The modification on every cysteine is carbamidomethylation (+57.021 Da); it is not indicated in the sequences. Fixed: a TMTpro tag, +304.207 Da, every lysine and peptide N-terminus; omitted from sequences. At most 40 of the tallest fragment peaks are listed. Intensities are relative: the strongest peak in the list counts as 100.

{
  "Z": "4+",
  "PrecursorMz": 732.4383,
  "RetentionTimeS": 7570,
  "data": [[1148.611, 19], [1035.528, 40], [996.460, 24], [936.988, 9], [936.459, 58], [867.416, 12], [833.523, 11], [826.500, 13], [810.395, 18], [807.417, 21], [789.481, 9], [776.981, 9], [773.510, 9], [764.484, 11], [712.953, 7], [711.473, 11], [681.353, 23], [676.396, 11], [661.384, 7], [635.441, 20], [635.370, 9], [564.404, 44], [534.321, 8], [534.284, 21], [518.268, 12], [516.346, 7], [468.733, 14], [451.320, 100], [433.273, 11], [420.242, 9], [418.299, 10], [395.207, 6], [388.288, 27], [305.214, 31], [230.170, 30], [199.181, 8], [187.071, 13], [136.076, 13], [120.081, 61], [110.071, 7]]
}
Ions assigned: y1 +K = 451.320, y2 +I = 564.404, y3 +A = 635.441, y4 +E = 764.484, y7^2+ +DKL = 712.953, y8^2+ +Q = 776.981, y9^2+ +I = 833.523, b1 +Q = 433.273, b2 +T = 534.321, b3 +T = 635.370, b5 +GD = 807.417, b6 +E = 936.459, b7 +V = 1035.528, b8 +L = 1148.611, internal-QDK = 676.396, internal-IQDK = 789.481, intact tag = 305.214
Best match: QTTGDEVLIIQDKLEAIK - high
Modifications: only the fixed ones | Mass error: +1.1 ppm | Organism: Homo sapiens

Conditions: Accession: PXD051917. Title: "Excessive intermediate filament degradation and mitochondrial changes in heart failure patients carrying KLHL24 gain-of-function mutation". Sample species: Homo sapiens. The proteins were cleaved with trypsin. Fragmentation by HCD; spectra measured on Orbitrap Exploris 480.